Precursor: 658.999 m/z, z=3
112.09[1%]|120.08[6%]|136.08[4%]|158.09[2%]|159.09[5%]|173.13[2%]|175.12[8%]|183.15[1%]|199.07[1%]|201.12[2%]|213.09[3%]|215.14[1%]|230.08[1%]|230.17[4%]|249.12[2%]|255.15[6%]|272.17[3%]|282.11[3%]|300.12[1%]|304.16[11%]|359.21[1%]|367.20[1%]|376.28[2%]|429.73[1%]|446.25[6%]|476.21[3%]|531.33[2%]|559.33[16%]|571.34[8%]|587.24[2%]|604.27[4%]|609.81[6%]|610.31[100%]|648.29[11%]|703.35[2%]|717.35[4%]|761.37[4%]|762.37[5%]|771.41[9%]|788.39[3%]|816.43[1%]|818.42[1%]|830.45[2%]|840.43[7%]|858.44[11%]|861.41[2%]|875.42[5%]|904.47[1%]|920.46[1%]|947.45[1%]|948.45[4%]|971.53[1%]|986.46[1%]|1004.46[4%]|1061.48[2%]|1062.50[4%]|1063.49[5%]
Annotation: 175.12 [y1 +R] | 304.16 [y2 +E] | 476.21 [y4 +GD] | 604.27 [y5 +Q] | 717.35 [y6 +L] | 788.39 [y7 +A] | 875.42 [y8 +S] | 1004.46 [y9 +E] | 446.25 [b2 +[TMT6plex]-SE] | 559.33 [b3 +L] | 771.41 [b5 +PD] | 858.44 [b6 +S] | 971.53 [b7 +I] | 158.09 [y1-NH3] | 587.24 [y5-NH3] | 986.46 [y9-H2O] | 840.43 [b6-H2O] | 531.33 [a3] | 830.45 [a6] | 282.11 [PDS-H2O internal] | 300.12 [PDS internal] | 112.09 [imm(R-NH3)] | 230.17 [tag ion]
Possible sequences:
1. [TMT6plex]-SELPDSIESALQGDER	0.99
Mods: a TMT 6/10/11-plex tag on the N-terminus
Molecular formula: C79[13C]4H136N21[15N]O33
Calculated monoisotopic mass: 1973.9745 Da
Protein match: E3 ubiquitin-protein ligase HECTD1 (HECTD1, Q9ULT8)
Position in protein: 300-315
Stretches of unproven order: S1-E2, P4-D5, G13-D14

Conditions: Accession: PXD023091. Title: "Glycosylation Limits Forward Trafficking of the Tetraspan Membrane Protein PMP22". The material is from Homo sapiens. Recorded for this sample: strain: HEK293; material: cell lysate; treatment: anti-myc co-immunoprecipitation (PMP22 bait); extract: anti-myc immunoprecipitate; method: TMT 6-plex, MudPIT LC-MS/MS. Digest: trypsin. Fragmentation used: HCD.